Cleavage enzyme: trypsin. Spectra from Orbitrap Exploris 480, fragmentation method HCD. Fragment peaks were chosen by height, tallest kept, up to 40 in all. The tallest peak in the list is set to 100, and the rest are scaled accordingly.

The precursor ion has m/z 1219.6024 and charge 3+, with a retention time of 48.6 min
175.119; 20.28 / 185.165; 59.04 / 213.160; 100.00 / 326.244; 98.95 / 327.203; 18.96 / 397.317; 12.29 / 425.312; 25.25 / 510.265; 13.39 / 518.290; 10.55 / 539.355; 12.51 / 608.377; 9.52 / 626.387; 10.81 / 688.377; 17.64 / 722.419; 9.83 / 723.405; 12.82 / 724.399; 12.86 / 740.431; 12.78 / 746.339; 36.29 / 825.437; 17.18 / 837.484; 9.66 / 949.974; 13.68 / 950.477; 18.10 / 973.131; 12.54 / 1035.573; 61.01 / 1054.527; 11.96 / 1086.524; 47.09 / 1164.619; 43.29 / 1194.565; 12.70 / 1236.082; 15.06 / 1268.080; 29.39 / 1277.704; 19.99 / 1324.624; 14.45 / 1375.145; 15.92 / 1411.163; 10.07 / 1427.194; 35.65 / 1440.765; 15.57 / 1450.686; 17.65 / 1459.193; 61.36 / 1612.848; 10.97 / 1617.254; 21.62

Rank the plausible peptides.
VILVNSNPATIM(ox)TDPEM(ox)ADATYIEPIHWEVVR
ID confidence: near certain

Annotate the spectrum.
* 175.119 = y1
* 185.165 = a2
* 213.160 = b2
* 326.244 = b3
* 327.203 = int(LVN)
* 397.317 = a4
* 425.312 = b4
* 518.290 = y8²⁺
* 539.355 = b5
* 608.377 = b6-H2O
* 626.387 = b6
* 688.377 = y5
* 722.419 = b7-H2O
* 723.405 = b7-NH3
* 740.431 = b7
* 825.437 = y6
* 837.484 = b8
* 1035.573 = y8
* 1054.527 = y18-CH4SO²⁺
* 1086.524 = y18²⁺
* 1164.619 = y9
* 1194.565 = y20²⁺
* 1236.082 = y21-CH4SO²⁺
* 1268.080 = y21²⁺
* 1277.704 = y10
* 1324.624 = y22²⁺
* 1375.145 = y23²⁺
* 1427.194 = y25-CH4SO²⁺
* 1440.765 = y11
* 1450.686 = y25-NH3²⁺
* 1459.193 = y25²⁺
* 1612.848 = y13

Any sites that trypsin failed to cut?
No, none.

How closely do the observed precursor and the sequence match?
We calculate m/z 1219.6040, so the error is -1.3 ppm.